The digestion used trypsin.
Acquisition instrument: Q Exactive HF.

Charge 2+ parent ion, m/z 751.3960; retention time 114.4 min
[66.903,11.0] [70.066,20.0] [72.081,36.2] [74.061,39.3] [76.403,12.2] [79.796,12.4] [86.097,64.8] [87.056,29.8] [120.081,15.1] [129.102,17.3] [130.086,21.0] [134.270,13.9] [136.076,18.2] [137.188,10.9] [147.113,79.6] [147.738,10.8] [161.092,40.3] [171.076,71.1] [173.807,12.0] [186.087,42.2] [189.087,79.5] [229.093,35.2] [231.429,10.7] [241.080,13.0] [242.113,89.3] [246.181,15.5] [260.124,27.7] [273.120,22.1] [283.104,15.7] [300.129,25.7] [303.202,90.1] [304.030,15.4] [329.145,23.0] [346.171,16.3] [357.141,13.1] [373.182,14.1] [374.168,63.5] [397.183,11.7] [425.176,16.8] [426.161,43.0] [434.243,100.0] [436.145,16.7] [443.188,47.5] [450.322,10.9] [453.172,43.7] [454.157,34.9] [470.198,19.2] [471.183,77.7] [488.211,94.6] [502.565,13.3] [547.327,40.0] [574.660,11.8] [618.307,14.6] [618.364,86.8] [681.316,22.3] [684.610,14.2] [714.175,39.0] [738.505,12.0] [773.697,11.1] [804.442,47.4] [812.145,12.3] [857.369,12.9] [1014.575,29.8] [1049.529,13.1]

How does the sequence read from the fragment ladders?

Precursor record: m/z 751.3960 | charge 2+ | neutral mass 1500.777 Da.

y series, reading in from the C-terminus, initial value water plus a proton (19.018):
y1 147.113: +128.095 = K
y2 246.181: +99.068 = V
y3 303.202: +57.021 = G
y4 434.243: +131.041 = M
y5 547.327: +113.084 = L/I
y6 618.364: +71.037 = A
y7 804.442: +186.078 = W
y9 1014.575: +210.133 = a gap, perhaps L/I + P
From the last y ion to the intact peptide (MH+): 487.21 = an unread stretch

The b ions, taken from the N-terminus, build up from a proton (1.007):
b2 189.087: +188.080 = a gap, perhaps G + M, or S + T
b3 260.124: +71.037 = A
b4 374.168: +114.044 = N
b5 488.211: +114.043 = N

From these steps alone: [gap 188.080]ANN[gap 210.133]WALMGVK. Leu and Ile weigh the same, so both are written L.

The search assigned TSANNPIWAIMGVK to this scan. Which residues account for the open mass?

- TS: calculated 188.080, observed 188.080
- PI: calculated 210.137, observed 210.133
Peptide mass: 1500.776 Da (calculated).

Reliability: very high, 99%
Peak labels: 434.243 = y4, 488.211 = b5, 303.202 = y3, 242.113 = b3-H2O, 618.364 = y6, 147.113 = y1, 189.087 = b2, 471.183 = b5-NH3, 171.076 = b2-H2O, 86.097 = immonium L/I, 374.168 = b4, 804.442 = y7, 186.087 = internal AN, 161.092 = a2, 547.327 = y5, 74.061 = a1, 72.081 = immonium V, 229.093 = internal NN, 87.056 = immonium N, 1014.575 = y9, 260.124 = b3, 300.129 = internal ANN, 681.316 = b7-NH3, 273.120 = internal SAN, 130.086 = y1-NH3, 70.066 = immonium P, 470.198 = b5-H2O, 129.102 = y1-H2O, 346.171 = a4, 246.181 = y2, 357.141 = b4-NH3, 397.183 = internal ANNP